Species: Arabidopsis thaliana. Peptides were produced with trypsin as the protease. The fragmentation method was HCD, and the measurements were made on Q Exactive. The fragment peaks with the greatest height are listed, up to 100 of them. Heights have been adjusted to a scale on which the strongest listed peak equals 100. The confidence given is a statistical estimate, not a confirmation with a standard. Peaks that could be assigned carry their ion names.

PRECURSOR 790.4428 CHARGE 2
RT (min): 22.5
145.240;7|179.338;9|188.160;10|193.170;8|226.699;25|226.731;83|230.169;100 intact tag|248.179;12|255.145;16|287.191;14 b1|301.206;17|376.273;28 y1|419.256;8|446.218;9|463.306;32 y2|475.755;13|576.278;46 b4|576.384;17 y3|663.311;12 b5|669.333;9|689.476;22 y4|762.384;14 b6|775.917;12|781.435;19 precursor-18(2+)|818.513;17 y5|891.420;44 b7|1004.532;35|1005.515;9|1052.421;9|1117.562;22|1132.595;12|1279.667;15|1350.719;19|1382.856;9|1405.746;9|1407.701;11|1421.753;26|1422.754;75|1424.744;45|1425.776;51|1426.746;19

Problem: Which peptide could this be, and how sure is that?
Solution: [+229.1629]-GSSDSVELLSK[+229.1629] - probable

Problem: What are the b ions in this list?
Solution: b1, b4, b5, b6 and b7.

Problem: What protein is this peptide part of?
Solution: Uncharacterized protein (C24_LOCUS8676, A0A5S9X107), residues 102 to 112 (not unique: other genes encoding it, 5).